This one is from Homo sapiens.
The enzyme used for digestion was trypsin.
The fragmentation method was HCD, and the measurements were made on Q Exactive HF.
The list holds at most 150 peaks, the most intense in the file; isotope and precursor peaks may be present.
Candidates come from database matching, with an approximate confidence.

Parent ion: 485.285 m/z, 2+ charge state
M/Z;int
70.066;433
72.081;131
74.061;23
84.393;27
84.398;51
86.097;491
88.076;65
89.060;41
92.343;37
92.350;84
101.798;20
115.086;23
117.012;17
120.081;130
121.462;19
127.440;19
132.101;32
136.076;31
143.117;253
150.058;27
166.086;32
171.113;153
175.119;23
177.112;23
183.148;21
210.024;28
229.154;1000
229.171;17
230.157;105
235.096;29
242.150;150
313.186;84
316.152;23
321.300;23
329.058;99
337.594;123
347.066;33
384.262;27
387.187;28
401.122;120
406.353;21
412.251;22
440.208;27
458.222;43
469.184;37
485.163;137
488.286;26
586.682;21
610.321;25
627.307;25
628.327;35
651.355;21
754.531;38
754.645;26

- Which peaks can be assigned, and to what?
  132.101 y1; 229.154 y2; 171.113 b2; 242.150 b3; 313.186 b4; 412.251 b5; 628.327 b7; 610.321 b7-H2O; 143.117 a2; 384.262 a5; 316.152 int VTD; 387.187 int AVTD; 70.066 immonium P; 72.081 immonium V; 74.061 immonium T; 86.097 immonium L/I; 230.157 y2 13C

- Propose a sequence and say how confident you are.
  GIAAVTDIPL
Estimated probability: 99%
Alternative assignments: n/a

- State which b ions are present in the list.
  b2, b3, b4, b5 and b7.

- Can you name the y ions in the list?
  y1 and y2.

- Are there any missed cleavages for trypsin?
  None were missed.

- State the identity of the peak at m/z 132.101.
  Peak at m/z 132.101, assigned y1: the last residue (L), charge 1+.